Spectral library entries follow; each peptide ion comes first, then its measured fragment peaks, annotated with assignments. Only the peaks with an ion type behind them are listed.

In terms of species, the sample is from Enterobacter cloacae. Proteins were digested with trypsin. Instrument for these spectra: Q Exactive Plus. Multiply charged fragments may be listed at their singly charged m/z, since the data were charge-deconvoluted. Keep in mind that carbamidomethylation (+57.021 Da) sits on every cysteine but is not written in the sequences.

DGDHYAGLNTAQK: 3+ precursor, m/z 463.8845
716.2648(100) = b7
561.3008(44) = y5
136.0761(42) = Imm-Y
110.0719(32) = Imm-H
129.1026(30) = y1-H2O
544.2780(29) = y5-NH3
447.2585(26) = y4
147.1131(26) = y1
258.1450(25) = y2-NH3
543.2862(25) = y5-H2O
346.2095(23) = y3
425.1422(23) = b4
588.2073(23) = b5
143.1182(23) = int(GL-CO)
829.3469(18) = b8
560.2112(16) = a5
659.2423(16) = b6
275.1718(16) = y2
101.0715(14) = Imm-Q
130.0866(14) = y1-NH3
216.0982(12) = int(NT)
631.2482(11) = a6
688.2701(9) = a7
257.1613(9) = y2-H2O
171.1127(8) = int(GL)
129.0661(6) = int(AG)
198.0879(5) = int(NT-H2O)
801.3501(5) = a8
253.0942(5) = int(DH)
200.1035(5) = int(AQ)
Probability: 0.99

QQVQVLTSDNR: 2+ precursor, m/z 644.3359
705.3529(100) = y6
1031.5405(78) = y9
289.1626(63) = y2
932.4776(60) = y8
804.4274(58) = y7
592.2678(51) = y5
175.1192(43) = y1
228.1356(38) = int(QV)
339.1653(36) = b3-NH3
240.0979(29) = b2-NH3
239.1138(29) = b2-H2O
200.1398(21) = int(QV-CO)
101.0717(19) = a1
467.2267(18) = b4-NH3
257.1252(17) = b2
491.2190(15) = y4
338.1807(14) = b3-H2O
356.1912(13) = b3
466.2404(12) = b4-H2O
566.2937(11) = b5-NH3
915.4619(8) = y8-NH3
981.4838(7) = b9-H2O
158.0929(6) = y1-NH3
Probability: 0.99

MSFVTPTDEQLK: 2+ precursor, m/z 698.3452
830.4250(100) = y7
931.4713(69) = y8
120.0810(55) = Imm-F
348.1373(39) = b3-H2O
366.1461(20) = b3
129.1024(20) = y1-H2O
1030.5402(18) = y9
219.1495(12) = int(FV-CO)
104.0532(12) = Imm-M
219.0798(11) = b2
201.1235(9) = int(VT)
517.2990(9) = y4
684.3163(8) = int(PTDEQL)
147.1127(8) = y1
733.3708(8) = y6
235.1071(7) = int(SF)
571.2318(7) = int(PTDEQ)
247.1448(7) = int(FV)
191.0849(6) = a2
334.1764(6) = int(SFV)
201.0688(6) = b2-H2O
102.0552(5) = Imm-E
1177.5995(5) = y10
130.0860(5) = y1-NH3
348.1892(5) = int(FVT)
101.0714(5) = Imm-Q
300.1552(5) = int(TPT)
Probability: 0.99

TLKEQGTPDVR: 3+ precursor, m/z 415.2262
274.1878(100) = y2
187.1445(52) = a2
486.2681(47) = y4
243.6378(23) = y4^2
389.2153(15) = y3
175.1194(11) = y1
215.1396(8) = b2
86.0972(8) = Imm-L/I
657.3579(5) = b6
213.0873(5) = int(PD)
101.0716(5) = Imm-Q
1011.5244(5) = y9-H2O
901.4376(4) = y8
639.3474(4) = b6-H2O
469.2412(4) = y4-NH3
644.3372(4) = y6
754.3887(3) = y7-H2O
102.0557(3) = Imm-E
158.0930(3) = y1-NH3
443.2271(3) = int(KEQG)
257.1620(3) = y2-NH3
240.1345(3) = int(KE-H2O)
883.4256(2) = y8-H2O
772.3976(2) = y7
1029.5270(2) = y9
600.3321(2) = b5
258.1470(2) = int(KE)
472.2801(2) = b4
215.1040(2) = int(DV)
454.2701(2) = b4-H2O
242.1876(2) = int(LK)
185.0920(2) = int(PD-CO)
Probability: 0.99

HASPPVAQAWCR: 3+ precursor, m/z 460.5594
592.2670(100) = y4
393.1888(71) = b4
589.3099(71) = b6
791.3617(70) = y6
521.2294(61) = y3
175.1193(54) = y1
720.3257(52) = y5
110.0718(47) = Imm-H
245.6246(42) = b5^2
268.1660(39) = int(PVA)
703.3001(32) = y5-NH3
660.3470(30) = b7
335.1501(21) = y2
101.0716(18) = Imm-Q
197.0984(16) = b4^2
209.1039(16) = b2
375.1811(15) = b4-H2O
318.1240(13) = y2-NH3
159.0916(12) = Imm-W
774.3384(12) = y6-NH3
Probability: 0.99